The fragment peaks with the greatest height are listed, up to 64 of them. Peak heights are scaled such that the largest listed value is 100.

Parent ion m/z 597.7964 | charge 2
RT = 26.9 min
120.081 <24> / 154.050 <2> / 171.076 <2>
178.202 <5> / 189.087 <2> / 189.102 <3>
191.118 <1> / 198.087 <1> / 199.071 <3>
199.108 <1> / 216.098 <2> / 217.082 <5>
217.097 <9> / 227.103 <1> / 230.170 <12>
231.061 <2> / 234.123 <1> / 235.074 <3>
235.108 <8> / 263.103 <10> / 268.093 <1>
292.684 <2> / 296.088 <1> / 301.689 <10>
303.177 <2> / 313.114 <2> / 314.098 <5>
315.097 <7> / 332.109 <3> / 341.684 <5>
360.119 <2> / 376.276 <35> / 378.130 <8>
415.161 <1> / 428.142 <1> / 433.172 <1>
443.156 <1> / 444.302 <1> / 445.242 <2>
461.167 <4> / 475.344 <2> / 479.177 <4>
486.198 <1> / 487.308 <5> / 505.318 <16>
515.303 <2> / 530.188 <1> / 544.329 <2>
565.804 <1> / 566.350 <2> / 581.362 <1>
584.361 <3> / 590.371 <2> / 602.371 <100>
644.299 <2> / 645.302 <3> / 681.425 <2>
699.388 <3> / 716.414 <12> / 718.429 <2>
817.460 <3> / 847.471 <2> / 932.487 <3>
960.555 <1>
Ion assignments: imm F 120.08 | int(DT-CO) 189.09 | int(TN-H2O) 198.09 | int(DT-H2O) 199.07 | int(PE-CO) 199.11 | int(TN) 216.10 | int(DT) 217.08 | int(PE) 227.10 | tag ion 230.17 | int(DD) 231.06 | a(2) 235.11 | b(2) 263.10 | int(DDT-H2O) 314.10 | int(DDT) 332.11 | b(3)-H2O 360.12 | y(1) 376.28 | b(3) 378.13 | b(4)-H2O 461.17 | b(4) 479.18 | y(2)-H2O 487.31 | y(2) 505.32 | y(3)-H2O 584.36 | y(3) 602.37 | y(4)-NH3 699.39 | y(4) 716.41 | y(5) 817.46 | y(6) 932.49
Best match: FDDTNPEK[+229.1629]
Chance of being right: 99%
Calculated monoisotopic mass: 1193.5767 Da | Mass error: +1.3 ppm | Backbone bonds with an ion: 6 of 7 | Observed mass: 1193.578 Da | Order not shown by the fragments: F1-D2

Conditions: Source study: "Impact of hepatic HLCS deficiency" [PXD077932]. Organism(s): Mus musculus. Sample details: run type: fraction series; material: liver; genotype: Hlcs floxed; time: 24 h fasted; tmt mix: eGFP-injected control and iCre-injected Hlcs liver knockout; fraction: 17. Digested with trypsin. Acquisition details: instrument Orbitrap Fusion Lumos, fragmentation HCD.